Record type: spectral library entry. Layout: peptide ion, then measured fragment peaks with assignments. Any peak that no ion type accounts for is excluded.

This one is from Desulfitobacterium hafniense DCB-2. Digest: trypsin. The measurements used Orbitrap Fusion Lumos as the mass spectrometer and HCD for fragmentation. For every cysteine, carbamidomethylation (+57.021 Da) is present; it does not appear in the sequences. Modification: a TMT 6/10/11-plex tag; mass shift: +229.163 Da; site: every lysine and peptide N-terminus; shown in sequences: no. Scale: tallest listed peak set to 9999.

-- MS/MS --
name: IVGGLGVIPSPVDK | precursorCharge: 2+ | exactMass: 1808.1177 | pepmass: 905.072
# m/e, Int., Annotation
871.5128, 9999, y6
230.1712, 8764, cleaved tag
825.5436, 7431, b7
376.2779, 6972, y1
726.4749, 6904, b6
343.2561, 4428, b1
938.6282, 4321, b8
687.4274, 4306, y4
315.2610, 2986, a1
442.3253, 2639, b2
556.3691, 2470, b4
797.5479, 2240, a7
491.3054, 2145, y2
984.5958, 1852, y7
669.4535, 1813, b5
641.4584, 1699, a5
774.4608, 1485, y5
1140.6868, 1095, y9
499.3475, 967, b3
853.5014, 899, y6-H2O
414.3308, 810, a2
1367.8176, 798, y12
1466.8818, 706, y13
1122.7120, 627, b10
312.1566, 587, internal-PVD
910.6349, 578, a8
496.2434, 511, internal-PSPVD
1083.6589, 450, y8
1433.8584, 447, b13
1310.7943, 390, y11
Est. probability: 0.99

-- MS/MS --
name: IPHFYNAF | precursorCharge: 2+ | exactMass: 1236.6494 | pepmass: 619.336
# m/e, Int., Annotation
343.2565, 9999, b1
577.3695, 9721, b3
120.0815, 7079, F immonium
440.3098, 4184, b2
362.7232, 2966, b4^2
230.1715, 2942, cleaved tag
110.0719, 2729, H immonium
315.2614, 2364, a1
235.1203, 2217, internal-PH
136.0765, 2038, Y immonium
549.3745, 1816, a3
283.1457, 1510, internal-FY-CO
278.1151, 1012, internal-YN
207.1252, 971, internal-PH-CO
501.2770, 945, b6^2
724.4388, 811, b4
158.0933, 709, internal-NA-CO
166.0872, 705, y1
696.4435, 699, a4
186.0884, 619, internal-NA
444.2553, 552, b5^2
382.1896, 490, internal-PHF
311.1408, 479, internal-FY
237.1246, 336, y2
425.1843, 286, internal-FYN
536.7960, 285, b7^2
349.1527, 282, internal-YNA
Est. probability: 0.99